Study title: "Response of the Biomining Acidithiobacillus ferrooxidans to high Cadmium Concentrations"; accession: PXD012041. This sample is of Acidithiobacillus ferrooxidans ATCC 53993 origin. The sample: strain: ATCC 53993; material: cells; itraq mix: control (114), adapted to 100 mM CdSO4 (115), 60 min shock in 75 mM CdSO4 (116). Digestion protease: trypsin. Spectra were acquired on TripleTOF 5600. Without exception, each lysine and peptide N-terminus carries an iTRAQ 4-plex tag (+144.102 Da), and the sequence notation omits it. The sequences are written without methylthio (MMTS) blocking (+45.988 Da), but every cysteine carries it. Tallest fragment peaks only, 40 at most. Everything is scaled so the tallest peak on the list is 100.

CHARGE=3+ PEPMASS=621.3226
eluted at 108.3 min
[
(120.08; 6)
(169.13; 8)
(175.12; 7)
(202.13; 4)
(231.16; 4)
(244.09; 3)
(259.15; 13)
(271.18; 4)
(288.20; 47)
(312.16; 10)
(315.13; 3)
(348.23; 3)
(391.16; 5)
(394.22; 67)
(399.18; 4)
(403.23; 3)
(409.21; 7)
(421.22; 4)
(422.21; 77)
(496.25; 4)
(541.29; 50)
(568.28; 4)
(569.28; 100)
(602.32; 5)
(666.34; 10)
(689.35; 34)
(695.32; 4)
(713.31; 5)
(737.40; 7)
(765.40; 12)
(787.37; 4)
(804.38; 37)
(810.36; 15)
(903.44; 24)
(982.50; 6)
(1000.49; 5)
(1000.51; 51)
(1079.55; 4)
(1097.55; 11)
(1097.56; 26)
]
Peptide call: GGYFPVPPVDSAQDLR
Confidence: 0.99
Modifications: only the fixed ones
Share of listed intensity explained: 90%
Bond coverage: 14 of 15
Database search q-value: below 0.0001
Protein match: Glutamine synthetase (glnA, P07804)
Protein positions: 178-193
Protein's organism: Acidithiobacillus ferrooxidans
Measured neutral mass: 1860.946 Da
Order not shown by the fragments: A12-Q13
Matched peaks: {"120.08": "immonium F", "175.12": "y1", "202.13": "b1", "231.16": "a2", "244.09": "int QD", "259.15": "b2", "271.18": "y2-NH3", "288.20": "y2", "312.16": "int PVD", "315.13": "int AQD", "394.22": "a3", "399.18": "int PVDS", "403.23": "y3", "409.21": "int PPVD", "422.21": "b3", "541.29": "a4", "569.28": "b4", "602.32": "y5", "666.34": "b5", "689.35": "y6", "737.40": "a6", "765.40": "b6", "787.37": "y7-NH3", "804.38": "y7", "903.44": "y8", "982.50": "y9-H2O", "1000.51": "y9", "1079.55": "y10-H2O", "1097.56": "y10"}